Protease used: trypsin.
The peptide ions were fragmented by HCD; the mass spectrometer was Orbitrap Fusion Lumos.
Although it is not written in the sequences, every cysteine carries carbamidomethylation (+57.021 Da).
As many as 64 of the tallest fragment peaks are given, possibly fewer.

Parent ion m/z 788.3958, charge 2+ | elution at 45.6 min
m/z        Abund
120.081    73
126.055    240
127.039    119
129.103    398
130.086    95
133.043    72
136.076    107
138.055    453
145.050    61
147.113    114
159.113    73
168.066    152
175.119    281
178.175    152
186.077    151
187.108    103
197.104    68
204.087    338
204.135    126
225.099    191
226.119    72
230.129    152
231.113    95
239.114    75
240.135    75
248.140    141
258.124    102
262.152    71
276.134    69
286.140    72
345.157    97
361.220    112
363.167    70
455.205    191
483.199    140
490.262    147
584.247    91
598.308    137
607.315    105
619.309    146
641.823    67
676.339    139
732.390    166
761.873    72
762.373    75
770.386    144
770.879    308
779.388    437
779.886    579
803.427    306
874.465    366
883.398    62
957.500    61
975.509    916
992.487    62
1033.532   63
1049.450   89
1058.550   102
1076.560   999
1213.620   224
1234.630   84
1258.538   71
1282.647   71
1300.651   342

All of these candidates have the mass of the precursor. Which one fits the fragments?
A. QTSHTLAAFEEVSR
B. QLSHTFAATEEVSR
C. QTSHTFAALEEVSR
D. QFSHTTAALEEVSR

D
b and y ion matches: 5 for A, 5 for B, 8 for C and 15 for D.

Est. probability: 99%
Fragment ions: y1 at 175.12, y2 at 262.15, y3 at 361.22, y4 at 490.26, y5 at 619.31, y6 at 732.39, y7 at 803.43, y8 at 874.47, y9 at 975.51, y10 at 1076.56, y11 at 1213.62, y11++ at 607.32, y12 at 1300.65, b2 at 276.13, b3 at 363.17, y9-H2O at 957.50, y10-H2O at 1058.55, y11-H2O++ at 598.31, y12-H2O at 1282.65, y12-H2O++ at 641.82, b2-H2O at 258.12, b3-H2O at 345.16, b4-NH3 at 483.20, b5-NH3 at 584.25, a2 at 248.14, precursor-H2O++ at 779.39, precursor-NH3++ at 779.89, internal VS-CO at 159.11, internal VS at 187.11, internal SH-CO at 197.10, internal SH at 225.10, internal HT at 239.11, F immonium at 120.08